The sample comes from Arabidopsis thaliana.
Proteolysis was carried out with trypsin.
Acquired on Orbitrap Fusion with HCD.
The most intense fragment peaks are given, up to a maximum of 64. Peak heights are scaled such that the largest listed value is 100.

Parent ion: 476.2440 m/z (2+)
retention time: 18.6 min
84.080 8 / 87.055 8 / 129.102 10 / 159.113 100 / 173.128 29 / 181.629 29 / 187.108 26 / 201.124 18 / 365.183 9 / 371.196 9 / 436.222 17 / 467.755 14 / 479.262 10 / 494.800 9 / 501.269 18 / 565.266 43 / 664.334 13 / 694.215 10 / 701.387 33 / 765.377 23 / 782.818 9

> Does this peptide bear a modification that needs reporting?
Yes, the peptide is modified: oxidation on M7.

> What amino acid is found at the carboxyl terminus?
K (lysine).

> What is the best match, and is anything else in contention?
1. SVTVEAM[Oxidation]AK: 0.99

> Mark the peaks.
84.080 → imm. K-NH3
129.102 → y1-H2O
159.113 → a2
187.108 → b2
201.124 → y2-NH3
365.183 → y3
436.222 → y4
501.269 → y5-CH4SO
565.266 → y5
664.334 → y6
701.387 → y7-CH4SO
765.377 → y7

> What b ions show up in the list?
b2.

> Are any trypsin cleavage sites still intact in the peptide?
The peptide contains none.

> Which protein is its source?
26S proteasome non-ATPase regulatory subunit 6 homolog (RPN7, Q93Y35), residues 311 to 319.

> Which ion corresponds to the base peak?
m/z 159.113 represents a2, namely the first 2 residues (SV), charge 1+, minus CO.